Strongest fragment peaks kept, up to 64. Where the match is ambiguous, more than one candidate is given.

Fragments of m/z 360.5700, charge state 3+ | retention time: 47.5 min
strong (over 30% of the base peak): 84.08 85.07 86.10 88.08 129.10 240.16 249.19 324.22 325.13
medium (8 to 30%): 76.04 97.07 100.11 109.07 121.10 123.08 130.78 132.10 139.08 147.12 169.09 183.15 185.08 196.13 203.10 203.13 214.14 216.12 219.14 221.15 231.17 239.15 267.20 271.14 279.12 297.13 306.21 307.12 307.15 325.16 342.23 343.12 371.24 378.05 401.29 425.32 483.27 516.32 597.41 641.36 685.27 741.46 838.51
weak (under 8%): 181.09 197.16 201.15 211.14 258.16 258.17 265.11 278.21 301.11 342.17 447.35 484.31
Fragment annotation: 132.10 -> y1 +I; 401.29 -> y3 +LR; 201.15 -> y3 2+; 516.32 -> y4 +D; 741.46 -> y6 +PK; 371.24 -> y6 2+; 838.51 -> y7 +P; 84.08 -> imm(K-NH3); 86.10 -> imm(L/I)
Peptide call: KLPPKDLRI (0.99)
Modified residues: none
Formula: C50H90N14O12
Precursor mass error: +1.8 ppm
Bond coverage: 5 of 8
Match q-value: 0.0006
Taxon: Homo sapiens
Observed mass: 1078.688 Da

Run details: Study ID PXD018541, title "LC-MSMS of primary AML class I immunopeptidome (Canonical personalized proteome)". The biological material was derived from Homo sapiens. About 98 million thawed leukemic blasts were snap-frozen. MHC class I peptides were immunopurified and analysed by label-free LC-MS/MS on a Q Exactive HF, mostly in two technical replicates per sample. Experimental condition: material: leukemic blasts; clinical group: acute myeloid leukemia; extract: MHC class I peptides. Sample preparation did not include digestion with a protease. The mass spectrometer used for acquisition was Q Exactive HF.